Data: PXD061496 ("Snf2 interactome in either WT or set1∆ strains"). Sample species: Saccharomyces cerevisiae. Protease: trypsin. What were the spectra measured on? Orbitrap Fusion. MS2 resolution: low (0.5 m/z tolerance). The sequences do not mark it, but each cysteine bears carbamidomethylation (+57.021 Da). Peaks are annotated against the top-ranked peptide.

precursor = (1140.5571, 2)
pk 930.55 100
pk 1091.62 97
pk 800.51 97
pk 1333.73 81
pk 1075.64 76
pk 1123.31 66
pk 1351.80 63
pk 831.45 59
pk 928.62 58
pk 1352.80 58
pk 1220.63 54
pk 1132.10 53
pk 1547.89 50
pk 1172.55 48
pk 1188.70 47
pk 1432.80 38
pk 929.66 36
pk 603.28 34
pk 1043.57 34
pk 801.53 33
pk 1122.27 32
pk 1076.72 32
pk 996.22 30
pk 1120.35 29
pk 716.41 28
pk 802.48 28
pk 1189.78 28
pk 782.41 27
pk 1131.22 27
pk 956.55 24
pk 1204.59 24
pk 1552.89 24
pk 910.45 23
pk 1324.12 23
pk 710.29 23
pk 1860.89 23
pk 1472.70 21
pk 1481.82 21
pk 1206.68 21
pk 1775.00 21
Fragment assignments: 1076.72: y9, 1481.82: y12, 1552.89: y13, 996.22: y16++, 928.62: b7, 1091.62: b8, 1204.59: b9, 1351.80: b10, 710.29: b5-H2O, 782.41: b6-NH3, 910.45: b7-H2O, 1333.73: b10-H2O
Candidate peptides:
- ECYQFAEYLFKPQ[Deamidated]LISDK (80%)
- ECYQFAEYLFKPQLISDK at M+1 (10%)
Deamidation and a 13C precursor both add about 1 Da.